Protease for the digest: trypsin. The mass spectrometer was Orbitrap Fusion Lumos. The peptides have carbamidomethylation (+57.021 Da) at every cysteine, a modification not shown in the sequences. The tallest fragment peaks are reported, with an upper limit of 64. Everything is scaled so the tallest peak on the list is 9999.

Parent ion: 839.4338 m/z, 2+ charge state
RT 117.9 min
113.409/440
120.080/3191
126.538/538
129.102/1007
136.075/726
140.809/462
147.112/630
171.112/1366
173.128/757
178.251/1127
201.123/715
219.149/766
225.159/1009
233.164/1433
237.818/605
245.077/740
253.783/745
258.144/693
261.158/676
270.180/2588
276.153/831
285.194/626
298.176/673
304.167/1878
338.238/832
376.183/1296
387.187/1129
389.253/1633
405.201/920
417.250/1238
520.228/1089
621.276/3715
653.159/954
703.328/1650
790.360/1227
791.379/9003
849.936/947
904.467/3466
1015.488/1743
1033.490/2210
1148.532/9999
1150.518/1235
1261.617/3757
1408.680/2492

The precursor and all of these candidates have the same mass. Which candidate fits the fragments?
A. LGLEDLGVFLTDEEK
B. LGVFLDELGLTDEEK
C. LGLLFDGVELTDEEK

B
The b and y ion matches total 6 for A, 14 for B and 6 for C.

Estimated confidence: 0.99
What each peak is: 120.080 (imm(F)), 129.102 (y1-H2O), 147.112 (y1), 171.112 (b2), 233.164 (internal FL-CO), 245.077 (internal DE), 258.144 (y2-H2O), 261.158 (internal FL), 270.180 (b3), 276.153 (y2), 304.167 (internal GVF), 387.187 (y3-H2O), 389.253 (a4), 405.201 (y3), 417.250 (b4), 520.228 (y4), 621.276 (y5), 791.379 (y7), 904.467 (y8), 1015.488 (y9-H2O), 1033.490 (y9), 1148.532 (y10), 1261.617 (y11), 1408.680 (y12)